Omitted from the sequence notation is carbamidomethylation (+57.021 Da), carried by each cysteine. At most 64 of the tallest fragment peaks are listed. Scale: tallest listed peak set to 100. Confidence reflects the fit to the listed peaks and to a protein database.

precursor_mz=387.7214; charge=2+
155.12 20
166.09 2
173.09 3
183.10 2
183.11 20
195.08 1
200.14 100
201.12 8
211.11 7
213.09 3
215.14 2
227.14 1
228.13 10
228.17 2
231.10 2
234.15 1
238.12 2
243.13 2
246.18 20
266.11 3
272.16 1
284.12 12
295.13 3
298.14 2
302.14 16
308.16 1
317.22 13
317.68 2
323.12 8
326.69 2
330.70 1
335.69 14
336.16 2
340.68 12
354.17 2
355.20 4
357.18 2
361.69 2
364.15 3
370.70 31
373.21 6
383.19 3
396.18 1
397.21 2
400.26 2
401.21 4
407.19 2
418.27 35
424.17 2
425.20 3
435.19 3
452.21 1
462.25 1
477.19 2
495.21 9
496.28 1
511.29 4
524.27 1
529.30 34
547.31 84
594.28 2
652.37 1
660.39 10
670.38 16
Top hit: NIETAVK, 0.99
PTMs: none
Calculated mass: 773.4283 Da
Precursor mass error: -0.1 ppm
Share of listed intensity explained: 65%
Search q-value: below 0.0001
Protein match: Pyruvate carboxylase c-terminal domain (pycA, O67484)
Protein's organism: Aquifex aeolicus
Neutral mass: 773.428 Da
Assigned peaks:
y2: 246.18
y3: 317.22
y4: 418.27
y5: 547.31
y6: 660.39
y6 2+: 330.70
b2: 228.13
b3: 357.18
y2-H2O: 228.17
y4-H2O: 400.26
y4-NH3 2+: 201.12
y5-H2O: 529.30
b2-NH3: 211.11
a2: 200.14
int(TA): 173.09
int(ET-H2O): 213.09
int(IE-CO): 215.14
int(ET): 231.10
int(IE): 243.13
int(TAV): 272.16
int(ETA-H2O): 284.12
int(ETA): 302.14
int(ETAV): 401.21

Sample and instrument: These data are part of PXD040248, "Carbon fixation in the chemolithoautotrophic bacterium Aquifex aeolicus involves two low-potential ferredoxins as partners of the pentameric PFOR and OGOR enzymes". The sample material stems from Aquifex aeolicus. The protease used was trypsin. Spectra were acquired by HCD fragmentation; the instrument was Q Exactive.